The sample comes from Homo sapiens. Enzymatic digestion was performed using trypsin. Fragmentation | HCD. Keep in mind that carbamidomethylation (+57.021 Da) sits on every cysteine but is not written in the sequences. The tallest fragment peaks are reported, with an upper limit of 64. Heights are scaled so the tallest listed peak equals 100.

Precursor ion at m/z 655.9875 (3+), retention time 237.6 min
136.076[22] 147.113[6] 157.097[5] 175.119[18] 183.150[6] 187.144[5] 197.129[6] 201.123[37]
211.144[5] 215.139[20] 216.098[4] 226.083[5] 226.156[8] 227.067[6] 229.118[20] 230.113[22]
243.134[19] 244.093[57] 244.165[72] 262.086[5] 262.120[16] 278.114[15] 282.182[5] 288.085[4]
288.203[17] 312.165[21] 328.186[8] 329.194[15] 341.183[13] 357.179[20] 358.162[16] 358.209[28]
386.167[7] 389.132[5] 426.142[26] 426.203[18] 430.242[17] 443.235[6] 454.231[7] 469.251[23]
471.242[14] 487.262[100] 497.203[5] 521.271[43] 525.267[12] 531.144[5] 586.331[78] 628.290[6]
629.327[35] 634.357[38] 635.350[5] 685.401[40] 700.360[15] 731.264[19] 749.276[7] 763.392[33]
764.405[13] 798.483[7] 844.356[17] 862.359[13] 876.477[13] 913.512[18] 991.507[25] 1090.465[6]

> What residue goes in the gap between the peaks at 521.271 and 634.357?
Gap: 113.086 | Match: leucine or isoleucine (L/I) | Residue mass: 113.084

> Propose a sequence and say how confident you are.
N(+0.98)GDTCVTLLDLELYNPK (secure)

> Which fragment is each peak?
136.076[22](Imm-Y) 147.113[6](y1) 157.097[5](unknown) 175.119[18](unknown) 183.150[6](unknown) 187.144[5](unknown) 197.129[6](unknown) 201.123[37](unknown)
211.144[5](unknown) 215.139[20](unknown) 216.098[4](unknown) 226.083[5](unknown) 226.156[8](y2-H2O) 227.067[6](unknown) 229.118[20](unknown) 230.113[22](unknown)
243.134[19](unknown) 244.093[57](unknown) 244.165[72](y2) 262.086[5](unknown) 262.120[16](unknown) 278.114[15](unknown) 282.182[5](unknown) 288.085[4](b3)
288.203[17](unknown) 312.165[21](unknown) 328.186[8](unknown) 329.194[15](unknown) 341.183[13](y3-NH3) 357.179[20](unknown) 358.162[16](int(DLE)) 358.209[28](y3)
386.167[7](unknown) 389.132[5](b4) 426.142[26](unknown) 426.203[18](unknown) 430.242[17](unknown) 443.235[6](unknown) 454.231[7](unknown) 469.251[23](unknown)
471.242[14](int(LDLE)) 487.262[100](y8-H2O++) 497.203[5](unknown) 521.271[43](y4) 525.267[12](unknown) 531.144[5](b5-H2O) 586.331[78](unknown) 628.290[6](unknown)
629.327[35](unknown) 634.357[38](y5) 635.350[5](unknown) 685.401[40](unknown) 700.360[15](unknown) 731.264[19](b7-H2O) 749.276[7](b7) 763.392[33](y6)
764.405[13](unknown) 798.483[7](unknown) 844.356[17](b8-H2O) 862.359[13](b8) 876.477[13](y7) 913.512[18](unknown) 991.507[25](y8) 1090.465[6](b10)

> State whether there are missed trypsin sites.
It has none.

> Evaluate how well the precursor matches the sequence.
The m/z should be 655.9873 in theory, so the error is +0.3 ppm.

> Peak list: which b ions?
b3, b4, b7, b8 and b10.